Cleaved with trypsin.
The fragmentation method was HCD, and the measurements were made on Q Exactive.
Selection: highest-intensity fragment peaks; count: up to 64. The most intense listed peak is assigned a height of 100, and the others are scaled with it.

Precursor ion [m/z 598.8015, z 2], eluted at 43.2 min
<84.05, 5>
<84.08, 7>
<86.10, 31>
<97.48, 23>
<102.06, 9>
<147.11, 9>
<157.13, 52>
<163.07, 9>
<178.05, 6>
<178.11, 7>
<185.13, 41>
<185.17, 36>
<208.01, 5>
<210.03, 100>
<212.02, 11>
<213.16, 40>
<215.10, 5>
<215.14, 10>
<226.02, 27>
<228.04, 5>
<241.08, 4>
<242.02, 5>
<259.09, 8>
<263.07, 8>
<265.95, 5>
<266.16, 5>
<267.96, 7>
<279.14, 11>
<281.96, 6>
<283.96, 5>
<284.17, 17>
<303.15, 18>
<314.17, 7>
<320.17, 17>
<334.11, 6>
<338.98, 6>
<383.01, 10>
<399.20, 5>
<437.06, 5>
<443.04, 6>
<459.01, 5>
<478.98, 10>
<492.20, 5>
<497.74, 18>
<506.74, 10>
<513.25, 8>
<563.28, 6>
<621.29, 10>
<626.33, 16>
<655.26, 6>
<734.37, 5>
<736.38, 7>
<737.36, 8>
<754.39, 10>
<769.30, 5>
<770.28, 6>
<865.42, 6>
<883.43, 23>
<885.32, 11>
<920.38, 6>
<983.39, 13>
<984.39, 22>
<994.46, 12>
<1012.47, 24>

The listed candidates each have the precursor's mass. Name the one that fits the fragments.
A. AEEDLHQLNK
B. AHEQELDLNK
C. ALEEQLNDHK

C

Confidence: very high, 99%
Ion assignments: 157.13 = a2, 185.13 = b2, 86.10 = immonium L/I, 1012.47 = y8, 883.43 = y7, 497.74 = y8-18^2, 284.17 = y2, 626.33 = y5, 994.46 = y8-18, 506.74 = y8^2, 754.39 = y6, 102.06 = immonium E, 147.11 = y1, 513.25 = y4, 737.36 = y6-17, 736.38 = y6-18, 314.17 = b3, 84.08 = immonium K-17, 865.42 = y7-18, 563.28 = y9^2, 266.16 = y2-18, 84.05 = immonium E-18, 399.20 = y3